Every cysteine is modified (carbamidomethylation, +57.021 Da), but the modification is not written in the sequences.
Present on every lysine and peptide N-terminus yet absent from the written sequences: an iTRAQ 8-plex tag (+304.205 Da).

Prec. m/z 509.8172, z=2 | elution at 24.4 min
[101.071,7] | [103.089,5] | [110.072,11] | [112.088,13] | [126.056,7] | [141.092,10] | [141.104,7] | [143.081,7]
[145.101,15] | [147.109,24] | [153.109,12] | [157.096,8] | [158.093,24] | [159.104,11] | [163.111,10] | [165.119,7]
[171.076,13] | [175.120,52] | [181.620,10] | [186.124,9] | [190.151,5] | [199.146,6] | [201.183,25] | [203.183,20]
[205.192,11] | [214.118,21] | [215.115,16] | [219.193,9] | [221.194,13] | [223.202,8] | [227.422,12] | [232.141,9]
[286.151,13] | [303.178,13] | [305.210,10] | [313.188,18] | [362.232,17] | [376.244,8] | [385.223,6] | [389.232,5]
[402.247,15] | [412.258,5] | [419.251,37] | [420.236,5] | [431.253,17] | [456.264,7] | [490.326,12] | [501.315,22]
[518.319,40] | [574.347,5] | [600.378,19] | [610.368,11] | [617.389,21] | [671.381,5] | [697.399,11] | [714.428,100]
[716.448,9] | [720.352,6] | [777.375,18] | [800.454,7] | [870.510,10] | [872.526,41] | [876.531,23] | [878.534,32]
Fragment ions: y(1) = 175.120, b(2) = 518.319, b(1) = 419.251, y(1)-17 = 158.093, y(5) = 501.315, b(3) = 617.389, y(6) = 600.378, y(2)-17 = 215.115, y(4) = 402.247, y(3) = 303.178, immonium R-17 = 112.088, y(3)-17 = 286.151, a(2) = 490.326, cleaved tag = 305.210, y(2) = 232.141, b(4) = 716.448, y(4)-17 = 385.223
Call: NVVVAGR
Estimated confidence: 98%
Other candidates: none found
Modified residues: only the fixed ones
Monoisotopic mass: 1017.6238 Da
Cleavages seen: 6 of 6

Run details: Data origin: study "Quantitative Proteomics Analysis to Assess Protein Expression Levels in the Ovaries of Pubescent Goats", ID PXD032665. Sample from Capra hircus. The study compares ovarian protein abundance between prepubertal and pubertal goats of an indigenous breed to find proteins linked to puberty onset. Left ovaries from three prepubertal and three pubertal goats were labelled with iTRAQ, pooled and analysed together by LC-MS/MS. The sample: strain: Anhui white goat; material: ovary; itraq mix: prepubertal and pubertal ovaries. Digestion enzyme: trypsin. The mass spectrometer used for acquisition was Q Exactive HF.